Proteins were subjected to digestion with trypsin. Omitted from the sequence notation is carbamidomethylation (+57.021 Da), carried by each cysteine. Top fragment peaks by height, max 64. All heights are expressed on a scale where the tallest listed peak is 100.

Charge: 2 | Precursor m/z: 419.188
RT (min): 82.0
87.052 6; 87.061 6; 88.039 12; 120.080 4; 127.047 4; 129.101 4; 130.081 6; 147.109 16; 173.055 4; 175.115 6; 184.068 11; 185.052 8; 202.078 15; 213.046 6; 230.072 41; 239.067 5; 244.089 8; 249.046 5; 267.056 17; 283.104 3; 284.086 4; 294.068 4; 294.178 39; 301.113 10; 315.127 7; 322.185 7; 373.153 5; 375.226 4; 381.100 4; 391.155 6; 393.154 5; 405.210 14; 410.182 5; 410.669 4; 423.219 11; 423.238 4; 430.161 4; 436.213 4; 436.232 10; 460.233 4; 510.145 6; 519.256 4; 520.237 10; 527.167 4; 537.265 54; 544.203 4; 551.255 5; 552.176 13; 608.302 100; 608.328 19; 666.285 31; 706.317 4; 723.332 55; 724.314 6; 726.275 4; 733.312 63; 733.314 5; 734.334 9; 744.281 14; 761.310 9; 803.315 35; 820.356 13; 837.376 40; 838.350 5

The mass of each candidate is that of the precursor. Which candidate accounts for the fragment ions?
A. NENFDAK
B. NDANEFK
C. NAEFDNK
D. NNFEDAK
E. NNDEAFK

(B)

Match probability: 99%
Peak annotations: y5 (608.30) | y6 (723.33) | y4 (537.27) | precursor (837.38) | y2 (294.18) | a2 (202.08) | y3-H2O (405.21) | immonium D (88.04) | y3 (423.22) | b3 (301.11) | y4-NH3 (520.24) | internal-ANE (315.13) | precursor-H2O^2+ (410.18) | y1-H2O (129.10) | b3-NH3 (284.09) | b5-NH3 (527.17) | y6-NH3 (706.32) | b5 (544.20) | y4-H2O (519.26) | immonium F (120.08) | b3-H2O (283.10)